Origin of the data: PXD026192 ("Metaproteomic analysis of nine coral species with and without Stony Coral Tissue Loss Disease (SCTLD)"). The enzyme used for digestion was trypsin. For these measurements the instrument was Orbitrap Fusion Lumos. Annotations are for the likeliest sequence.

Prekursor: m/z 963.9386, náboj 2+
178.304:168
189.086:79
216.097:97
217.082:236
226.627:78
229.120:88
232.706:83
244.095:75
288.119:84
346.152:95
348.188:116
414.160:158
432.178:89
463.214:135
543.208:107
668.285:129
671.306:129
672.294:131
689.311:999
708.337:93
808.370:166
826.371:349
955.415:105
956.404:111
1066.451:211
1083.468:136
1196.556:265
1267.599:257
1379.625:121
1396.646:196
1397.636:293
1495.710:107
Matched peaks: {"y3": 348.188, "y4": 463.214, "y6": 689.311, "y7": 826.371, "y8": 955.415, "y9": 1083.468, "y10": 1196.556, "y11": 1267.599, "y12": 1396.646, "y13": 1495.710, "b2": 217.082, "b3": 288.119, "b5": 432.178, "y6-H2O": 671.306, "y6-NH3": 672.294, "y7-H2O": 808.370, "y9-NH3": 1066.451, "y12-NH3": 1379.625, "b5-H2O": 414.160, "a2": 189.086, "int(AGS)": 216.097, "int(VE)": 229.120, "int(N(deam)AG)": 244.095, "int(PEDSN)": 543.208}
Peptide call: TN(deam)AGSVEAIQEHPEDSNK
Confidence: 95%
Modifications: deamidation on N2
Formula: C78H123N23O34
Calculated mass: 1925.8603 Da
Error: +1.2 ppm
Bonds covered: 12 of 17
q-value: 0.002
Order taken from the database: T1-N2, G4-S5, P13-E14, S16-K18